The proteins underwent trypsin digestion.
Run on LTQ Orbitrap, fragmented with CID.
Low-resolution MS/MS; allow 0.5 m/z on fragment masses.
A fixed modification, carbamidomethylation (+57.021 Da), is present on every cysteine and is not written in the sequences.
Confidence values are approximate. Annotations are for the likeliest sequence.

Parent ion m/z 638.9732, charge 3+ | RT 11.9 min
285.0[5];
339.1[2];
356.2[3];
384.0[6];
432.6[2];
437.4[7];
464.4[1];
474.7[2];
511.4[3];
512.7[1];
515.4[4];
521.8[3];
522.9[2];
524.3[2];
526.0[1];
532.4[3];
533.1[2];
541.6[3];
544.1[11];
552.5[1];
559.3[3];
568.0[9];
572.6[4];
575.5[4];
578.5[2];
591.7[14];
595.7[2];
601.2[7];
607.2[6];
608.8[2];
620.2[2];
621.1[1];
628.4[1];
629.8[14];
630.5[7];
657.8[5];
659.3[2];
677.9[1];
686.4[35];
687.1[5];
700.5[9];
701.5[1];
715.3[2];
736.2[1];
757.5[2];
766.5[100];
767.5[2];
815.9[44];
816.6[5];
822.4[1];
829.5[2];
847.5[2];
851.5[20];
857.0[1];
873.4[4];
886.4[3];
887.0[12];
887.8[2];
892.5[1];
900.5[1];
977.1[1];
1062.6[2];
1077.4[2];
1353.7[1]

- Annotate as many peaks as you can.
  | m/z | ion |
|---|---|
| 873.4 | y9+ |
| 437.4 | y9++ |
| 515.4 | y10++ +R |
| 629.8 | y14++ |
| 657.8 | y15++ +G |
| 686.4 | y16++ +G |
| 766.5 | y17++ +C |
| 511.4 | y17+++ |
| 815.9 | y18++ +V |
| 851.5 | y19++ +A |
| 568.0 | y19+++ |
| 887.0 | y20++ +A |
| 285.0 | b4+ |
| 384.0 | b5+ +V |
| 544.1 | b6+ +C |
| 601.2 | b7+ +G |
| 886.4 | b12+ |
| 521.8 | b13++ +R |
| 847.5 | b20-H2O++ |
| 591.7 | y20+++ or y13-H2O++ |

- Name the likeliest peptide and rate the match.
  AAAAVCGGGGGGRPNMAQAGGK
Probability correct: 0.99